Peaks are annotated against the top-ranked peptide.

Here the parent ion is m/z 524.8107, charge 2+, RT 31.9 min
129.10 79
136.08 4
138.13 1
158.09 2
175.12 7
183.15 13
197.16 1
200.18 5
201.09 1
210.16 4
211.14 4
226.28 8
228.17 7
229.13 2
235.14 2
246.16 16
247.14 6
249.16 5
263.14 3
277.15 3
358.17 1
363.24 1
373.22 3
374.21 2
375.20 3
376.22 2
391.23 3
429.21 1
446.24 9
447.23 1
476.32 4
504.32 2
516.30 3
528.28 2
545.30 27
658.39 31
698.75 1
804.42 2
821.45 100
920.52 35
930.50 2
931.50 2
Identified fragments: 175.12 y1 +R; 246.16 y2 +A; 375.20 y3 +E; 446.24 y4 +A; 545.30 y5 +V; 658.39 y6 +I; 821.45 y7 +Y; 920.52 y8 +V; 228.17 b2 +KV; 391.23 b3 +Y; 504.32 b4 +I; 158.09 y1-NH3; 229.13 y2-NH3; 358.17 y3-NH3; 429.21 y4-NH3; 528.28 y5-NH3; 804.42 y7-NH3; 210.16 b2-H2O; 211.14 b2-NH3; 373.22 b3-H2O; 374.21 b3-NH3; 200.18 a2; 363.24 a3; 476.32 a4; 516.30 parent-NH3++; 201.09 internal AE; 235.14 internal VY-CO; 249.16 internal YI-CO; 263.14 internal VY; 277.15 internal YI; 376.22 internal VYI; 136.08 Y immonium
Best hit: KVYIVAEAR
Estimated confidence: firm
Elemental formula: C48H81N13O13
Theoretical neutral mass: 1047.6077 Da
Precursor mass error: -0.8 ppm
Cleavages seen: 8 of 8
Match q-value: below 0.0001
Organism: Chlamydomonas reinhardtii
Measured neutral mass: 1047.607 Da

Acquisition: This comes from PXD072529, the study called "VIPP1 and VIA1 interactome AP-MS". Species listed for the study: Synechocystis sp. PCC 6803 and Chlamydomonas reinhardtii. Recorded for this sample: extract: co-immunoprecipitation eluate, in-gel trypsin digest. Digest: trypsin. Ions fragmented via HCD.